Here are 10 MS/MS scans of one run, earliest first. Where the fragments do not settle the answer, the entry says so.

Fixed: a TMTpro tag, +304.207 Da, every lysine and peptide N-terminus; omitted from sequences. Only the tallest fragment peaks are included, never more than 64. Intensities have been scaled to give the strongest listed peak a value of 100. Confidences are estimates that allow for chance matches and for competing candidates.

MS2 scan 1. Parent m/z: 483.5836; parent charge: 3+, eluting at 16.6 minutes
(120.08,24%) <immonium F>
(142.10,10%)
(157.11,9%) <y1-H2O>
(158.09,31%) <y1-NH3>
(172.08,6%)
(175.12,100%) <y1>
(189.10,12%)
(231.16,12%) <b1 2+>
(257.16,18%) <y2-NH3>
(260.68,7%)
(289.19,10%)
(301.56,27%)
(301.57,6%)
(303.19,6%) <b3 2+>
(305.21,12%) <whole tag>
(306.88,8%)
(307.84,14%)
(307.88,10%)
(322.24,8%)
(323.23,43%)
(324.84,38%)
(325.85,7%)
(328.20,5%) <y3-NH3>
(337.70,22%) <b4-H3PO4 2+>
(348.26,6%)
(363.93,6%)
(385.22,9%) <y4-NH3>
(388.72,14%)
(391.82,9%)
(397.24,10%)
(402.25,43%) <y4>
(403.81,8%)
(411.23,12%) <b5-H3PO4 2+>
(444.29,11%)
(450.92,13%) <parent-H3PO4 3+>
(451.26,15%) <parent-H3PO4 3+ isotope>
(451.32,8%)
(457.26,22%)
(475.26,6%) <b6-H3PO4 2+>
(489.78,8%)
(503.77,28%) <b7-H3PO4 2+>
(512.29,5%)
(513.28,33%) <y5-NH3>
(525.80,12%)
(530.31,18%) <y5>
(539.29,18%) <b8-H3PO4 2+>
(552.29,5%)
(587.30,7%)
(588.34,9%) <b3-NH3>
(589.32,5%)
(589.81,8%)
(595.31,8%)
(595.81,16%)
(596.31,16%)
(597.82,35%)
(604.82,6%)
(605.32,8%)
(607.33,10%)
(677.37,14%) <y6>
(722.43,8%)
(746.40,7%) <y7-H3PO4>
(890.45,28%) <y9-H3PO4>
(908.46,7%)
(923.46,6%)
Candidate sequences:
1. RSGS(ph)FQGAVR - 0.99
Molecular formula: C52[13C]7H99N18[15N]2O20P | Stretches of unproven order: S2-G3, G7-V9

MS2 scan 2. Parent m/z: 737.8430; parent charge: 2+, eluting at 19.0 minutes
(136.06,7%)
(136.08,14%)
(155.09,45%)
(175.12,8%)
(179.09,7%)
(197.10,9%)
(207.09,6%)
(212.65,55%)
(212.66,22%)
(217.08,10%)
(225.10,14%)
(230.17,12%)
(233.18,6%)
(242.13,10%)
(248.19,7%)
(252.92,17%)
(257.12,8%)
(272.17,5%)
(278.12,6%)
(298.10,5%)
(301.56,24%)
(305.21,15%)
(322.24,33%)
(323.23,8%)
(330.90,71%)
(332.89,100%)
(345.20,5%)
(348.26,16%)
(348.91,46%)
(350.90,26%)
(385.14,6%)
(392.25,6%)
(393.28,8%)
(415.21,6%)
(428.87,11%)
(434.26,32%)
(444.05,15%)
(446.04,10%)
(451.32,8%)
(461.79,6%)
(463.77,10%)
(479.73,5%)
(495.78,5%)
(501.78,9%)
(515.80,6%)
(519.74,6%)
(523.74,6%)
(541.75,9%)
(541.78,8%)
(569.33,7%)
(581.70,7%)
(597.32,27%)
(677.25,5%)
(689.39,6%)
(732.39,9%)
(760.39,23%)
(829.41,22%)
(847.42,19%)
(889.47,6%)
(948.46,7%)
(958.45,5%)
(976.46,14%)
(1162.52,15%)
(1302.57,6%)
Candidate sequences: unassigned

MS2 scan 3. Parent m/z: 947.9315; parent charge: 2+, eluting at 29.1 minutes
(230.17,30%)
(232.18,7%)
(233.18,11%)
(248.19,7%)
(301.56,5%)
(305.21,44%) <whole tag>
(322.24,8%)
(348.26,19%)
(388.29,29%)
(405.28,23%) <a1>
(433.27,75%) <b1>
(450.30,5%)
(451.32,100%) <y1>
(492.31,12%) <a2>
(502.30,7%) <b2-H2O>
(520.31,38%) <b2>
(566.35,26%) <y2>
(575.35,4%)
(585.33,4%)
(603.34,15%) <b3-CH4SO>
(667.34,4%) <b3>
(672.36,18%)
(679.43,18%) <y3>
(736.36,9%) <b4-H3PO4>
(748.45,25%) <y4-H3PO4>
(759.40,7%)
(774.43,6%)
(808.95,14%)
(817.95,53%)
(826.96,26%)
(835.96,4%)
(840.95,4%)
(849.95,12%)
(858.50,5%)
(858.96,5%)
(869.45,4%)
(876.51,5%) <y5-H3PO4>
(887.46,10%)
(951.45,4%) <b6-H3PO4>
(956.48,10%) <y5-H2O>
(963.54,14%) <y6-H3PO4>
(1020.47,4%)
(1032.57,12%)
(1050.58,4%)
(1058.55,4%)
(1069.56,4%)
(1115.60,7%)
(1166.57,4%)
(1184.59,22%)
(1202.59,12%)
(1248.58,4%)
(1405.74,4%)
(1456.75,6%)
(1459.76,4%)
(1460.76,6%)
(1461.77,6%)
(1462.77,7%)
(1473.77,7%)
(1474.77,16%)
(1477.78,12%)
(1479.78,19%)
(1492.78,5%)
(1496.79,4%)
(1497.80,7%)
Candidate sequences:
1. QSM(ox)S(ph)SQS(ph)LDK - 0.95
Molecular formula: C59[13C]14H127N15[15N]4O32P2S | Stretches of unproven order: S4-S7

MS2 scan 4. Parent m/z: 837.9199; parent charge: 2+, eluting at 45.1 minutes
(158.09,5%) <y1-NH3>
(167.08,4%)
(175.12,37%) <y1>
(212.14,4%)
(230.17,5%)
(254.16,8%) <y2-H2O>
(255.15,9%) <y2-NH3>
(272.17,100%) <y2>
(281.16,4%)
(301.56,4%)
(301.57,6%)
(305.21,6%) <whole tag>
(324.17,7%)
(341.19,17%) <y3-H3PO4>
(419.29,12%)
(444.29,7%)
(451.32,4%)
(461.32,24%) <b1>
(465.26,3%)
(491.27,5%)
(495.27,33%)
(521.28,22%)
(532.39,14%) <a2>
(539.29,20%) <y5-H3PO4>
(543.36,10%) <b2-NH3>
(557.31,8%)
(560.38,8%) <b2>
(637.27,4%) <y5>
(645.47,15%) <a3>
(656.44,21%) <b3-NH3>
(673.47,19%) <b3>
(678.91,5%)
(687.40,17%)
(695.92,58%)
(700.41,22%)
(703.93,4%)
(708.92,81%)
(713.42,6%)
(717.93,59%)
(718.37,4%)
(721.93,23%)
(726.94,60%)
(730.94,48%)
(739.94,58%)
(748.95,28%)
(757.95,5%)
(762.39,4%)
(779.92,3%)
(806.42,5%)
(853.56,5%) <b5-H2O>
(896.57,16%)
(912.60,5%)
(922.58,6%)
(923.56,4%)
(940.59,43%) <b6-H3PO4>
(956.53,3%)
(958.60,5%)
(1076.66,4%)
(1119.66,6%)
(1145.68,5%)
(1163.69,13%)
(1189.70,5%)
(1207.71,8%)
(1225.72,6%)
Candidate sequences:
1. RVLPTS(ph)PTS(ph)PR - 0.90
2. RVLPT(ph)SPTS(ph)PR - 0.10
The site of the modification is ambiguous.
Molecular formula: C60[13C]7H118N18[15N]2O25P2 | Stretches of unproven order: P4-S6, P7-S9

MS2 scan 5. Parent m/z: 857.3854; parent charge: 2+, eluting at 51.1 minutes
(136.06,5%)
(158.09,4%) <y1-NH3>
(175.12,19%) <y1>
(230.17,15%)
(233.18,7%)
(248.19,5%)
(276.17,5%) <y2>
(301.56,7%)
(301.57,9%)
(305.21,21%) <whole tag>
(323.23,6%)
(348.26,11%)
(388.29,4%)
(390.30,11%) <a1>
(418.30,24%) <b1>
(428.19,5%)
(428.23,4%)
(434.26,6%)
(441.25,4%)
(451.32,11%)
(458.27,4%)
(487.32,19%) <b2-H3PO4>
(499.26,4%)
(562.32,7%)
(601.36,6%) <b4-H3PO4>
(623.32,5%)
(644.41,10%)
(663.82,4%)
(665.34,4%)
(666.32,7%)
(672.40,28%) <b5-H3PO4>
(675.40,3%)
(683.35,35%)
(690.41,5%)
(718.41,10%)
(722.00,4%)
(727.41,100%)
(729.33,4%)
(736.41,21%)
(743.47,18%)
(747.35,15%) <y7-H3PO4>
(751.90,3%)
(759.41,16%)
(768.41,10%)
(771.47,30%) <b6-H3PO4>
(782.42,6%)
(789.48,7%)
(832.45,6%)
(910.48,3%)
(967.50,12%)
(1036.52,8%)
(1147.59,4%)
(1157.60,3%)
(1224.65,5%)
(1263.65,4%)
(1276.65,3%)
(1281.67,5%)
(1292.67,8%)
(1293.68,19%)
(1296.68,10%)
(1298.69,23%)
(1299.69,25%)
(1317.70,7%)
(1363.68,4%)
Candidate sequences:
1. LS(ph)GGAVPS(ph)ASM(ox)TR - 0.60
2. LS(ph)GGAVPSAS(ph)M(ox)TR - 0.35
The site of the modification is ambiguous.

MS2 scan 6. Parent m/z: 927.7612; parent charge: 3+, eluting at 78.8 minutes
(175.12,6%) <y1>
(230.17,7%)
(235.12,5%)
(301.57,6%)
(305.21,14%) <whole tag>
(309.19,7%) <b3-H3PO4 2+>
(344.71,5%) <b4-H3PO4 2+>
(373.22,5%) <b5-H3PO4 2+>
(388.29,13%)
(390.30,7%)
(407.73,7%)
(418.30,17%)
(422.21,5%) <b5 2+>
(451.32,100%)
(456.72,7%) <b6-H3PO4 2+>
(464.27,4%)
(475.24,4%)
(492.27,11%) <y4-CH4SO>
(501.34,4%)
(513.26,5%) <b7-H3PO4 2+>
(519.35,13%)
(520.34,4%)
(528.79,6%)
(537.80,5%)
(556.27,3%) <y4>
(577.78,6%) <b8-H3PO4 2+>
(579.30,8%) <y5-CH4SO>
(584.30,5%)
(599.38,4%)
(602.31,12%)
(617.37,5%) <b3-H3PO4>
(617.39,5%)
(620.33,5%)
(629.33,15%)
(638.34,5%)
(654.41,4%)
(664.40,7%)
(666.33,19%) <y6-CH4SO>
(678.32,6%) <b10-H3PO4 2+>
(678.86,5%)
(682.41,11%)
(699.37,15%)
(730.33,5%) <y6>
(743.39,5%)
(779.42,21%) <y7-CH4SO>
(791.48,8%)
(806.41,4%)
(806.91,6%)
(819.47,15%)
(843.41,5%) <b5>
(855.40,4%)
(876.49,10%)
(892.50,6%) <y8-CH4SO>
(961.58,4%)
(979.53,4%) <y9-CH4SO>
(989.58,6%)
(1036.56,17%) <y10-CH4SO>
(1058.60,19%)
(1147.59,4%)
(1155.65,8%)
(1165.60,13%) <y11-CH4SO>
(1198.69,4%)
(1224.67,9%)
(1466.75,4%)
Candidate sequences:
1. RSS(ph)AGS(ph)LESNVEGSIISSPHM(ox)R - 0.55
2. RS(ph)SAGS(ph)LESNVEGSIISSPHM(ox)R - 0.35
The site of the modification is ambiguous.

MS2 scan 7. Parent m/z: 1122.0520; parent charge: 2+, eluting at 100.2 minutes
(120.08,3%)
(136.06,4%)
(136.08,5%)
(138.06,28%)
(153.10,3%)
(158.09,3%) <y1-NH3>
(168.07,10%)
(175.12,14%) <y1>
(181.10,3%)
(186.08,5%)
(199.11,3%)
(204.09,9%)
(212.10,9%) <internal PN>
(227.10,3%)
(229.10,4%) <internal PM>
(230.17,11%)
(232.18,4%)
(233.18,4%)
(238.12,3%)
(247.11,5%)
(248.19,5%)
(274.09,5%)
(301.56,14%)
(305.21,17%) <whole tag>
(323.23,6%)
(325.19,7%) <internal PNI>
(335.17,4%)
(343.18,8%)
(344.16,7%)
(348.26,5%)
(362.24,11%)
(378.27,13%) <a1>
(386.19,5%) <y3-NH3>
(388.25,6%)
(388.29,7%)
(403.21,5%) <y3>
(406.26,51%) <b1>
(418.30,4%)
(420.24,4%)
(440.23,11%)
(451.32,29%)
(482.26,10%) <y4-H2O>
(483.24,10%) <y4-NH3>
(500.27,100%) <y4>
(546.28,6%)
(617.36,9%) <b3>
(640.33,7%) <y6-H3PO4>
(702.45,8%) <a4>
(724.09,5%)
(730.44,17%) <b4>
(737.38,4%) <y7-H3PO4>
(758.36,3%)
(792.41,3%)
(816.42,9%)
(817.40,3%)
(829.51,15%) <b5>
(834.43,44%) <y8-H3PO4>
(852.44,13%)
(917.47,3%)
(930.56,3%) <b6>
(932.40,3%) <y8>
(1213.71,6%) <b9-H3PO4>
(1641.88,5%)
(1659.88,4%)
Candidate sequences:
1. TPNIVTTVT(ph)PPGT(ph)PPMR - 0.65
2. TPNIVTT(ph)VTPPGT(ph)PPMR - 0.35
The site of the modification is ambiguous.

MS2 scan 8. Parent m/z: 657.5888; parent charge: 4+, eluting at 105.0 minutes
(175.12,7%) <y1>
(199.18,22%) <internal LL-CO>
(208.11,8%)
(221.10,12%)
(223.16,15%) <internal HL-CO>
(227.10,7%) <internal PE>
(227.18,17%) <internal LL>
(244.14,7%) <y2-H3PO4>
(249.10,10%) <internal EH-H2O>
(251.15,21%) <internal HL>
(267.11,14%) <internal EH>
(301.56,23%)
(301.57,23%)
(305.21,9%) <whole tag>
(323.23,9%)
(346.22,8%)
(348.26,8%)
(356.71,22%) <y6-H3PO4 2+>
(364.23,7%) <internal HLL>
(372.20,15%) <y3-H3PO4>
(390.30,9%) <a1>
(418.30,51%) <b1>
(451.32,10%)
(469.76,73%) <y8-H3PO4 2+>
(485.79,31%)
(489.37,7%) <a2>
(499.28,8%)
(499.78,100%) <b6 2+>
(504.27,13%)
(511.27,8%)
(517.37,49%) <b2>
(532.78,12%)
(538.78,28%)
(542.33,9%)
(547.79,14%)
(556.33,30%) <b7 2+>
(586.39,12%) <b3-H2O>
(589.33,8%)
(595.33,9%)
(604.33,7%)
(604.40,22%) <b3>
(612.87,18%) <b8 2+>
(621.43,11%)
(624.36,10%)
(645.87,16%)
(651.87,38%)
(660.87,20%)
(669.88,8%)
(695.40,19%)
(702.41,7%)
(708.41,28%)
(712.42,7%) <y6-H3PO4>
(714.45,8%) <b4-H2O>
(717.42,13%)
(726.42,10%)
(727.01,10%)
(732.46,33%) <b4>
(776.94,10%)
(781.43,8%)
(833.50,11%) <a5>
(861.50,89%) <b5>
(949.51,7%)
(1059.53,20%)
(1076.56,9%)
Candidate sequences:
1. LVSQEHLLLSS(ph)PEALRQS(ph)R - 0.85
2. LVSQEHLLLS(ph)SPEALRQS(ph)R - 0.15
The site of the modification is ambiguous.
Molecular formula: C101[13C]7H186N30[15N]2O39P2 | Stretches of unproven order: L9-S18

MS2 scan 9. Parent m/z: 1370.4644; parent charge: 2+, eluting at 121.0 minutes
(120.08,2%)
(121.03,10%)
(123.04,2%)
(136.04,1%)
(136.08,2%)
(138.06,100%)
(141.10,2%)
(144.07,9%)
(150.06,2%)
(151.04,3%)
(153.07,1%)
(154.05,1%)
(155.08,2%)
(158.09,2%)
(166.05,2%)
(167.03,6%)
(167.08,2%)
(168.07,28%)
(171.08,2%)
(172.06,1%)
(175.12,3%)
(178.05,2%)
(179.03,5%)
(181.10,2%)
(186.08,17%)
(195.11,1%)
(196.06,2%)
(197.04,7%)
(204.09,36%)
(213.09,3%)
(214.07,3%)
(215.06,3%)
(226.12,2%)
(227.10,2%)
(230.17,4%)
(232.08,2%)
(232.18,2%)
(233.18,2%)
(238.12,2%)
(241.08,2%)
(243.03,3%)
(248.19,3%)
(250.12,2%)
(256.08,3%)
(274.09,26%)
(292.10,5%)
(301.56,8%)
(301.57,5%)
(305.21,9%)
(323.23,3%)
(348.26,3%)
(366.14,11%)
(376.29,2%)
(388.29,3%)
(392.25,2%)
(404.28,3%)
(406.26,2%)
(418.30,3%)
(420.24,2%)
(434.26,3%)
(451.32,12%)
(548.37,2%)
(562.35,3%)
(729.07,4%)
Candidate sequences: not identified

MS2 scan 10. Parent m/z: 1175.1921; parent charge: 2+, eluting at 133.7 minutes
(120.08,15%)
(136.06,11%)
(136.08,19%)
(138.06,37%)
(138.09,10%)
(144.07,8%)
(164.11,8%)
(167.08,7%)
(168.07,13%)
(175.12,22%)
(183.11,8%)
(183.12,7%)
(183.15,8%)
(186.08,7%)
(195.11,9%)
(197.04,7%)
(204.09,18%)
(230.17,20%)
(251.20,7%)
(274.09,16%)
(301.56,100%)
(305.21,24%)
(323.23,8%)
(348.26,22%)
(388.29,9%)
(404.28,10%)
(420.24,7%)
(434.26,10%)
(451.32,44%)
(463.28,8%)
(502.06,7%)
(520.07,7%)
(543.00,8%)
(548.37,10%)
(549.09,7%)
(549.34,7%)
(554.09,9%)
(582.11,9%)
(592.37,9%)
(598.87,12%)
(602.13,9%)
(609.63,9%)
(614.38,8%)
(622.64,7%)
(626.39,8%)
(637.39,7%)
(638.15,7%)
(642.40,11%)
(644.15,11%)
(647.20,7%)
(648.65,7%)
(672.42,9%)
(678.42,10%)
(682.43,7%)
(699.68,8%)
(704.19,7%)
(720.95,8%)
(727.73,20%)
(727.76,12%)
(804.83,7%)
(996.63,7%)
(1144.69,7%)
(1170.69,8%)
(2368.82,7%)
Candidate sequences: no peptide assigned

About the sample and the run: The sample is from Mus musculus. Experimental condition: material: brain. Protease: trypsin. Measured on Q Exactive HF (HCD).